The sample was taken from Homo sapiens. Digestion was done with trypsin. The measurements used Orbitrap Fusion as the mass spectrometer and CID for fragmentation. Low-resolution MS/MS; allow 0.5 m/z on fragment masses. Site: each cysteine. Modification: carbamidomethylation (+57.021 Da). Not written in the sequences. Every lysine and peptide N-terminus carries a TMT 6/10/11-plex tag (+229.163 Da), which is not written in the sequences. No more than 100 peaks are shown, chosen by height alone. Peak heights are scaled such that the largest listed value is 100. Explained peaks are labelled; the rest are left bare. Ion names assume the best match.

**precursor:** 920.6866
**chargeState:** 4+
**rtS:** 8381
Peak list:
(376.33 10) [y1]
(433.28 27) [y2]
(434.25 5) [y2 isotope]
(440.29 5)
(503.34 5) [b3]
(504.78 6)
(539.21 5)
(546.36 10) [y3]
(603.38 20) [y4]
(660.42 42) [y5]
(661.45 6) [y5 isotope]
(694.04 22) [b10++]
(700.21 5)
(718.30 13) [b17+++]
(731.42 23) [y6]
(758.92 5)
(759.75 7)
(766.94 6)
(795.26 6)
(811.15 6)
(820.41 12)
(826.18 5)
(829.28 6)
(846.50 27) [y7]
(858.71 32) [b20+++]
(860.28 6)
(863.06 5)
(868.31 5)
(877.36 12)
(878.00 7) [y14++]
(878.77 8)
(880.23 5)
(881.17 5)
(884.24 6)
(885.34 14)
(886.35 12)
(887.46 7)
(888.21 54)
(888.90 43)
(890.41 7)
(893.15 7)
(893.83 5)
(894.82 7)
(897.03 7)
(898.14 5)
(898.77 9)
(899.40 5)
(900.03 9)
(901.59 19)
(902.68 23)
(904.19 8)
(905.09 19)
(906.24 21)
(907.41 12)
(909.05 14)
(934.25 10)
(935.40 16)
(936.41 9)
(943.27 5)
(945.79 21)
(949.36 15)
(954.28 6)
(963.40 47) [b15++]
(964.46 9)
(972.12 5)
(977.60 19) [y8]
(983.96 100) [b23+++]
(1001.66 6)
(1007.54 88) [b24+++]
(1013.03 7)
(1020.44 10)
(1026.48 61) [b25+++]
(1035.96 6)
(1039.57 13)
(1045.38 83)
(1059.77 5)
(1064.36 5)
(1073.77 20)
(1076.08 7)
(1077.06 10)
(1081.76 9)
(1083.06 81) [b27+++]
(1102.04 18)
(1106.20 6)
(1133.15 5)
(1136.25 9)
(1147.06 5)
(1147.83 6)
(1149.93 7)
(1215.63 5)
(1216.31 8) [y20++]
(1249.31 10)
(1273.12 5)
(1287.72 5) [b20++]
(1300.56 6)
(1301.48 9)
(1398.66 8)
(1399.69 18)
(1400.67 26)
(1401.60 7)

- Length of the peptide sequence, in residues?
  29 residues long.

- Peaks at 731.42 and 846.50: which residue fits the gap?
  A gap of 115.08 fits aspartate (D), residue mass 115.03.

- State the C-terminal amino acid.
  It is lysine (K).

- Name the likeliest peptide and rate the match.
  GTDYENVQIHMGTIHPEFCDEMDAGGLGK [99%]

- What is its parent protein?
  Chromosome alignment-maintaining phosphoprotein 1 (CHAMP1, Q96JM3), residues 23 to 51.